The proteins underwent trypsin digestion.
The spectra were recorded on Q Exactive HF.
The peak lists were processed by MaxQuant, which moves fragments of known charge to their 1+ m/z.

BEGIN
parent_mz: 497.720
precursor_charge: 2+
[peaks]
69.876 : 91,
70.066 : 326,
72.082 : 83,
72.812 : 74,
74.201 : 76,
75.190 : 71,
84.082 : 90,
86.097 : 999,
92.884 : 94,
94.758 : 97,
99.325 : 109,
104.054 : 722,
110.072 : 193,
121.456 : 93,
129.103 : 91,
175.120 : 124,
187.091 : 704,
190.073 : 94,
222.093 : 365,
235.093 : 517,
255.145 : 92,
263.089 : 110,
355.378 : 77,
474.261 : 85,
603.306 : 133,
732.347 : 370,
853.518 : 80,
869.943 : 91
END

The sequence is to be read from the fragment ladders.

For precursor m/z 497.720 and charge 2+: neutral mass 993.425 Da.

Start at 19.018 (water plus a proton) and follow the y series from the C-terminus:
y1 175.120: +156.102 = R
y(n) 474.261: +299.141 = an unread stretch
y(n) 603.306: +129.045 = E
y(n) 732.347: +129.041 = E
Remaining mass between the last y ion and MH+: 262.09 = a gap that fits D + F, or M + M (order open)

Putting the steps together: <262.09>EE<299.141>R. This is not a full sequence.

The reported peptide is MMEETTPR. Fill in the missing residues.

The gap of 262.09 is MM, calculated 262.081.
The gap of 299.141 is TTP, calculated 299.148.
Peptide mass: 993.426 Da (calculated).

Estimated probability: 99%
Fragment ions: y1 (175.120), y4 (474.261), y5 (603.306), y6 (732.347), b2 (263.089), y2-17 (255.145), a2 (235.093), imm(P) (70.066), imm(M) (104.054)